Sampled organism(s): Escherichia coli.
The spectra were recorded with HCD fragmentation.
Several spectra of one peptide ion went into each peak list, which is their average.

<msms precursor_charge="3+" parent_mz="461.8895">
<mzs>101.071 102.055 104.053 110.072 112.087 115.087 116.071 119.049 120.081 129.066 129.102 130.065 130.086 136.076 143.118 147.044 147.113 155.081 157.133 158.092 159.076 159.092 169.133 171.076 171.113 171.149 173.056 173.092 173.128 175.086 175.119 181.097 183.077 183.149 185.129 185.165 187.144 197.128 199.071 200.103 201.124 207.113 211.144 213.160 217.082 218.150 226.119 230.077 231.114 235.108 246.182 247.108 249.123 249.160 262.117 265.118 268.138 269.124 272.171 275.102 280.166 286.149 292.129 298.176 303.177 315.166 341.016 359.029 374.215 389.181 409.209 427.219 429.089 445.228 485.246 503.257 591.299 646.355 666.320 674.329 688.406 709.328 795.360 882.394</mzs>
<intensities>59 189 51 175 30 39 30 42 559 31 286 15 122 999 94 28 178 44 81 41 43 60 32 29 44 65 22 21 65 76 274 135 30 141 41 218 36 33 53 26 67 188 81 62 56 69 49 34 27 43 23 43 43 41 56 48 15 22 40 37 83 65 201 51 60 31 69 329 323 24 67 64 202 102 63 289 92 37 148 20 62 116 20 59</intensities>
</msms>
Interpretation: YQPLSEYEAQR [99%]
PTMs: none | Molecular formula: C61H90N16O21 | Bonds covered: 9 of 10 | Protein match: DNA gyrase subunit A (gyrA, P0AES4) | Location: 551-561
Peaks accounted for: 136.076: Imm-Y; 374.215: y3+; 503.257: y4+; 175.119: y1+; 292.129: b2+; 102.055: Imm-E; 666.320: y5+; 280.166: internal PLS-H2O; 286.149: y2-NH3+; 427.219: internal PLSE; 485.246: y4-H2O+; 303.177: y2+; 882.394: y7+; 101.071: Imm-Q; 298.176: internal PLS; 158.092: y1-NH3+; 275.102: b2-NH3+; 112.087: Imm-R-NH3; 389.181: b3+; 795.360: y6+